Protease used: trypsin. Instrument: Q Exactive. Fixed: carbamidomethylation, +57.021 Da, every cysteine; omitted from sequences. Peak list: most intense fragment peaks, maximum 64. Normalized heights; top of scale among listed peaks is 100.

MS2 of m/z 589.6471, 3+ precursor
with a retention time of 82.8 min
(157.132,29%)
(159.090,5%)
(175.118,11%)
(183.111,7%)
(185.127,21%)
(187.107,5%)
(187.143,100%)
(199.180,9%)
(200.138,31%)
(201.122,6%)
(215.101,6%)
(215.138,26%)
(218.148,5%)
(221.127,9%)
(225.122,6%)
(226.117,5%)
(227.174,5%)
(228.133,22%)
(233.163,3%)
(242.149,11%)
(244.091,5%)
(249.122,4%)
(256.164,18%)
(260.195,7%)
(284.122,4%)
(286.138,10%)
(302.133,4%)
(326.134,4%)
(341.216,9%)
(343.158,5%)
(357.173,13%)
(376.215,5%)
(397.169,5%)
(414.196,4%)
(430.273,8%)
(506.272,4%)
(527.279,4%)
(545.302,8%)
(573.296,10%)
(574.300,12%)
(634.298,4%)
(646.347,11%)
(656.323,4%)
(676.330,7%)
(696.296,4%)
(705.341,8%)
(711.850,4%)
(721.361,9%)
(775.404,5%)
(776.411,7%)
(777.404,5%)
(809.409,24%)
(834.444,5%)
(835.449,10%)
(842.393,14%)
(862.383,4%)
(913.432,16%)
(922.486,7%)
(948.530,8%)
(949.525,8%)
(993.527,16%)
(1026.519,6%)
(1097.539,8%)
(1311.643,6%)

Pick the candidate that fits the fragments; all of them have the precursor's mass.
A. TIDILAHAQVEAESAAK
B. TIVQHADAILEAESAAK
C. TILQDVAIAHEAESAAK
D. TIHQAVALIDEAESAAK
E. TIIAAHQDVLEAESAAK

C (TILQDVAIAHEAESAAK). Count the b and y ions that match: 5 for A, 6 for B, 10 for C, 5 for D and 6 for E.

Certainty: secure
Peak labels: 187.143 = a2+; 200.138 = y2-H2O+; 201.122 = y2-NH3+; 215.138 = b2+; 218.148 = y2+; 256.164 = int AIA; 286.138 = int DVA; 343.158 = int QDV; 357.173 = int LQD; 376.215 = y4+; 414.196 = int QDVA; 656.323 = y13++; 705.341 = y7+; 711.850 = y14-NH3++; 842.393 = y8+; 913.432 = y9+; 1026.519 = y10+; 1097.539 = y11+; 1311.643 = y13+